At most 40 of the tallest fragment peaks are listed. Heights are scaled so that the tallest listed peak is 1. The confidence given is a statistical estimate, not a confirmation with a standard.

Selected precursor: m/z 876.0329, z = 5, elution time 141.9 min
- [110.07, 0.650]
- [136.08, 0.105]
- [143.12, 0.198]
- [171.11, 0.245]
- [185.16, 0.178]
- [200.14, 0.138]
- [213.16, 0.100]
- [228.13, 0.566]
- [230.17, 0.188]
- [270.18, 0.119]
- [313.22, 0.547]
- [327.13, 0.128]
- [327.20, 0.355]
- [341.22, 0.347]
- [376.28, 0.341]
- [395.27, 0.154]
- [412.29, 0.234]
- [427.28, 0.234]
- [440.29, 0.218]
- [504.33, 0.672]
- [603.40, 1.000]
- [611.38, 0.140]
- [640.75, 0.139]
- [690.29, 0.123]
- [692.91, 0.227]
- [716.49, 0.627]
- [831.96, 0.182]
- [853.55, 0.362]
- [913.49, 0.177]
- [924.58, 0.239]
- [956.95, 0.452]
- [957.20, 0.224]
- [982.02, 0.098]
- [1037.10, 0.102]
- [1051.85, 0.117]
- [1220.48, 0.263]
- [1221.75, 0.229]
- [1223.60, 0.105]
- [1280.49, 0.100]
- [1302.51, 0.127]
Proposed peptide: LGGIVLPNDGQC[+57.0215]HLENDVYTMSHYYDYPSIAHLVQK[+229.1629] (confidence 0.90)
Calculated monoisotopic mass: 4375.1245 Da
Error: +0.8 ppm
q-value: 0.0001
Source protein: Integrin beta-1 (ITGB1, P53713)
Taxon: Felis catus
Stretches of unproven order: L1-G2, L6-S22, Y25-D26, P28-I30
Marked peaks:
imm H: 110.07
imm Y: 136.08
a2: 143.12
b2: 171.11
int IV-CO: 185.16
a3: 200.14
int IV: 213.16
b3: 228.13
intact tag: 230.17
int GIV: 270.18
a4: 313.22
int PND: 327.13
int GGIV: 327.20
b4: 341.22
y1: 376.28
a5: 412.29
y5++: 427.28
b5: 440.29
y2: 504.33
y3: 603.40
y9++: 611.38
y10++: 692.91
y4: 716.49
y12++: 831.96
y5: 853.55
y13++: 913.49
y6: 924.58
y14++: 982.02
y9: 1221.75

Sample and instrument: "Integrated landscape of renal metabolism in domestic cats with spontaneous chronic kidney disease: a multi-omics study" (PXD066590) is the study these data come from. Taxonomy: Felis catus. Conditions of this sample: material: kidney medulla. Digestion enzyme: trypsin. The instrument used was Orbitrap Fusion Lumos.